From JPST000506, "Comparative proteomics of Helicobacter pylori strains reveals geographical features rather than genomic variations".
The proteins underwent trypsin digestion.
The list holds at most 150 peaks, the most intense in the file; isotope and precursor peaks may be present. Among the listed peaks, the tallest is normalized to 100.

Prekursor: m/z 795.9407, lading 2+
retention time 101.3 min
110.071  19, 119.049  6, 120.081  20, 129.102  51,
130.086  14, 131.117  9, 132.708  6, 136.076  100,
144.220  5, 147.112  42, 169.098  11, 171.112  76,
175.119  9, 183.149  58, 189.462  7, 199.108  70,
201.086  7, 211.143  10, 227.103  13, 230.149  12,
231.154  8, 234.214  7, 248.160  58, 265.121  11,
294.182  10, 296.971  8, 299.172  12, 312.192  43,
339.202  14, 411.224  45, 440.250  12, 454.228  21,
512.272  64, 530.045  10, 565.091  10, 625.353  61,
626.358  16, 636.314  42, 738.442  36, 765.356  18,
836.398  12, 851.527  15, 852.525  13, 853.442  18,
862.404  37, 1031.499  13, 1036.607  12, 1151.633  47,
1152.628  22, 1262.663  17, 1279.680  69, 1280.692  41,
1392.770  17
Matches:
* TPIQDNALILTYTK (confident)
PTMs: none
Elemental formula: C72H119N17O23
Mass error: +0.2 ppm
Share of listed intensity explained: 79%
Cleavages seen: 11 of 13
Source protein: Anthranilate synthase component 1 (trpE, O25869)
Residues: 81-94
Measured neutral mass: 1589.867 Da
Order taken from the database: T1-P2, N6-A7
Fragment ions: 129.10 (y1-H2O), 130.09 (y1-NH3), 136.08 (imm. Y), 147.11 (y1), 171.11 (a2), 183.15 (PI-CO internal), 199.11 (b2), 211.14 (PI internal), 230.15 (y2-H2O), 248.16 (y2), 294.18 (b3-H2O), 299.17 (NAL internal), 312.19 (b3), 339.20 (PIQ internal), 411.22 (y3), 440.25 (b4), 454.23 (PIQD internal), 512.27 (y4), 625.35 (y5), 626.36 (y5 13C), 738.44 (y6), 851.53 (y7), 852.53 (y7 13C), 853.44 (b8), 1036.61 (y9), 1151.63 (y10), 1152.63 (y10 13C), 1262.66 (y11-NH3), 1279.68 (y11), 1280.69 (y11 13C), 1392.77 (y12)